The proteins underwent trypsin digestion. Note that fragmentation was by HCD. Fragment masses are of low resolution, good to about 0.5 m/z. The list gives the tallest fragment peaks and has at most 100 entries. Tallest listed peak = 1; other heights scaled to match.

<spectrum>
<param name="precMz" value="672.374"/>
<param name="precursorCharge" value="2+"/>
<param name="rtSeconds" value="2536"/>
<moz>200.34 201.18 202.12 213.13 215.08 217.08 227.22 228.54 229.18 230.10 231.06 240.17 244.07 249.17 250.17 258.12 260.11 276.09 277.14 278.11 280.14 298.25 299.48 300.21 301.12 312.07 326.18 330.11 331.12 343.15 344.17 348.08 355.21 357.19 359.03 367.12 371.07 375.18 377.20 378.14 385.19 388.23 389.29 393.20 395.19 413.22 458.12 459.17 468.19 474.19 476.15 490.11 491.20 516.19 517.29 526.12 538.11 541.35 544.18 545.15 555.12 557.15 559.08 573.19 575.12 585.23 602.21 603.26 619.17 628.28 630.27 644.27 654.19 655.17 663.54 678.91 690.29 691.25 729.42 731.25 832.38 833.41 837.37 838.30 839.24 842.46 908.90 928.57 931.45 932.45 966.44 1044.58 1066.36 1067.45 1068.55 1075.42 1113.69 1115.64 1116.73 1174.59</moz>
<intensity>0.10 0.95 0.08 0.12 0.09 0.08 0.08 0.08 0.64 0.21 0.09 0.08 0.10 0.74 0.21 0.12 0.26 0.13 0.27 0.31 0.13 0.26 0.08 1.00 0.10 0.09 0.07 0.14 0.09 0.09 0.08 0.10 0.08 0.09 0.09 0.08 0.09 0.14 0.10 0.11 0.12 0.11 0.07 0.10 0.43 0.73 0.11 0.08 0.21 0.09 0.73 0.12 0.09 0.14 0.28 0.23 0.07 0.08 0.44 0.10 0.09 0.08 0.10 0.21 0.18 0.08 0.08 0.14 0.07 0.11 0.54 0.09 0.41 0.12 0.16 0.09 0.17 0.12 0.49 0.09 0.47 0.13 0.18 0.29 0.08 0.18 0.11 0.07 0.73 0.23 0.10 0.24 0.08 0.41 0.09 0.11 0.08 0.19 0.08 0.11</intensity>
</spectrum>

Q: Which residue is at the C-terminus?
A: Residue: lysine (K).

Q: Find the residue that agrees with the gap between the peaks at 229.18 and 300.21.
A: Gap 71.03: alanine (A), residue mass 71.04.

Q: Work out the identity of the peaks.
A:
260.11: y2
602.21: y5
731.25: y6
832.38: y7
931.45: y8
1044.58: y9
1115.64: y10
229.18: b2
300.21: b3
413.22: b4
395.19: b4-H2O
201.18: a2
385.19: a4
663.54: parent-H2O++
833.41: y7 iso1
932.45: y8 iso1
1116.73: y10 iso1

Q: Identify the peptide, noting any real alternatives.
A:
* DIAIVTENEVIK [high, 99%]

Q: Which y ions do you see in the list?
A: y2, y5, y6, y7, y8, y9 and y10.